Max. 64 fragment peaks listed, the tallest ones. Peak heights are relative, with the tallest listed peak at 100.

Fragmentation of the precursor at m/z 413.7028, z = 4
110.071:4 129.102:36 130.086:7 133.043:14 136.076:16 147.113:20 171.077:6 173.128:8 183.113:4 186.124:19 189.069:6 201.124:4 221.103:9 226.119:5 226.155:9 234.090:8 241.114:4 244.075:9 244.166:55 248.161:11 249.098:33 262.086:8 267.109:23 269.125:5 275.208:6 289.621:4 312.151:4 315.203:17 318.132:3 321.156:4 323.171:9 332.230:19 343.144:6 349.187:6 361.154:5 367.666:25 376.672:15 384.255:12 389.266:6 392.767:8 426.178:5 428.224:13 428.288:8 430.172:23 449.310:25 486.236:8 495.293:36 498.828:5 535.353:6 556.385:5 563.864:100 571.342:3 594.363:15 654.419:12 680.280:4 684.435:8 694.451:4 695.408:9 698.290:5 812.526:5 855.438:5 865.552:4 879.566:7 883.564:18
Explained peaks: 110.071 (Imm-H); 129.102 (y1-H2O); 130.086 (y1-NH3); 133.043 (Imm-C(cam)); 136.076 (Imm-Y); 147.113 (y1); 249.098 (b2-H2O); 267.109 (b2); 269.125 (internal PNG); 275.208 (y2); 315.203 (y3-NH3); 332.230 (y3); 343.144 (internal VC(cam)T-H2O); 349.187 (internal YGK); 361.154 (internal VC(cam)T); 428.224 (y7 2+); 430.172 (b3); 495.293 (y4); 594.363 (y5); 680.280 (b6-H2O); 695.408 (y6); 698.290 (b6); 855.438 (y7)
Ranked matches:
  EHYPNGVC(cam)TVYGKK, 99%
Formula: C73H110N20O22S
Theoretical neutral mass: 1650.7824 Da
Matched intensity: 41%
Bond coverage: 10 of 13
Taxon: Homo sapiens
Precursor neutral mass: 1650.782 Da

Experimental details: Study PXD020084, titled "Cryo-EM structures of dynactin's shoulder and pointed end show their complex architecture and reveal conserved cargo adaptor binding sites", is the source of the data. Organism: Homo sapiens. Structural study of the dynactin complex combining cryo-EM with crosslinking mass spectrometry to build models of the shoulder and pointed end. Purified dynactin was crosslinked with BS3, digested, and crosslinked peptides were enriched by strong cation exchange and size exclusion chromatography fractionation before LC-MS/MS; crosslinks support subunit assignment. Experimental condition: run type: fraction series; material: purified dynactin complex from brain; treatment: BS3 crosslinking; dose: 1.5 mM BS3; time: 2 hours crosslinking at 4 °C; extract: strong cation exchange crosslink enrichment; fraction: SCX fractions 22-23. The protein sample was treated with trypsin for digestion. Tandem mass spectra were obtained on Orbitrap Fusion Lumos.